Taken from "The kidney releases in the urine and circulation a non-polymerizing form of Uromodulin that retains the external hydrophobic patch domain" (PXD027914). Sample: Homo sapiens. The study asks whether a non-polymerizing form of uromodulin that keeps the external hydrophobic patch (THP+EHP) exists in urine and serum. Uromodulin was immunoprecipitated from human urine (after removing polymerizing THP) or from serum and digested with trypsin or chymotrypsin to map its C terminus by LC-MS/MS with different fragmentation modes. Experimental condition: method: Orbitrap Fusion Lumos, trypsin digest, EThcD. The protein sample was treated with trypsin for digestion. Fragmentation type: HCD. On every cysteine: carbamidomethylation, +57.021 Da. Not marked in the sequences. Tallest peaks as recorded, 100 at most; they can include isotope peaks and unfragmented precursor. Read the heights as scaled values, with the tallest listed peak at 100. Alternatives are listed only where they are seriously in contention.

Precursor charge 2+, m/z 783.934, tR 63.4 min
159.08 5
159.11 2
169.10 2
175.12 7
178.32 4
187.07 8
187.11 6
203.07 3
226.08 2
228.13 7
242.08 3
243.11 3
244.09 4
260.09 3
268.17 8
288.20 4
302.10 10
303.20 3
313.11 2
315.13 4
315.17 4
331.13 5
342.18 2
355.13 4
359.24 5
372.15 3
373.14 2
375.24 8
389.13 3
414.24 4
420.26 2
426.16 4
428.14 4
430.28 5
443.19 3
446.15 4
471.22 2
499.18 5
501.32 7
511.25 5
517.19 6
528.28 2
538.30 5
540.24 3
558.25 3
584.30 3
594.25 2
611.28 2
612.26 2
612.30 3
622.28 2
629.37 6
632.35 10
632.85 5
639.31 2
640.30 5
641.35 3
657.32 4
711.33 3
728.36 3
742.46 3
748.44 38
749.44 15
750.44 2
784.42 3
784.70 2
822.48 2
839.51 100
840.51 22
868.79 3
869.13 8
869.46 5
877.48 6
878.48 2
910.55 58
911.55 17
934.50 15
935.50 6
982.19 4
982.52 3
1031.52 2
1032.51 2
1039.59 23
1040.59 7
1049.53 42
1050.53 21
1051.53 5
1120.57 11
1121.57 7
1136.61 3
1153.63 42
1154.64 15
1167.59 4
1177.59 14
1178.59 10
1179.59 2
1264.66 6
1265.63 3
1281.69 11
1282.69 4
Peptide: VSVQNEAPLQAAALR
Chance of being right: 99%
Modified residues: none
Calculated monoisotopic mass: 1565.8526 Da
Explained intensity: 67%
Bonds covered: 13 of 14
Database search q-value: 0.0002
Species: Homo sapiens
Neutral mass: 1565.853 Da
Order taken from the database: V1-S2
Fragment ions: y1 at 175.12; y2 at 288.20; y3 at 359.24; y4 at 430.28; y5 at 501.32; y6 at 629.37; y7 at 742.46; y8 at 839.51; y8²⁺ at 420.26; y9 at 910.55; y10 at 1039.59; y11 at 1153.63; y12 at 1281.69; y12²⁺ at 641.35; b2 at 187.11; b4 at 414.24; b5 at 528.28; b6 at 657.32; b7 at 728.36; y8-NH3 at 822.48; y11-NH3 at 1136.61; y12-NH3 at 1264.66; y12-H2O²⁺ at 632.35; b2-H2O at 169.10; b3-H2O at 268.17; b5-NH3 at 511.25; b6-H2O at 639.31; b6-NH3 at 640.30; b7-NH3 at 711.33; b10-NH3 at 1049.53; b11-NH3 at 1120.57; a2 at 159.11; internal-NE-H2O at 226.08; internal-VQ at 228.13; internal-QN at 243.11; internal-NE at 244.09; internal-NEA at 315.13; internal-SVQ at 315.17; internal-VQN at 342.18; internal-QNE at 372.15; internal-QNEA at 443.19; internal-VQNE at 471.22; y12-H2O²⁺ isotope at 632.85; y8 isotope at 840.51; y9 isotope at 911.55; y10 isotope at 1040.59; b10-NH3 isotope at 1050.53; b10-NH3 2nd isotope at 1051.53; b11-NH3 isotope at 1121.57; y11 isotope at 1154.64; y12 isotope at 1282.69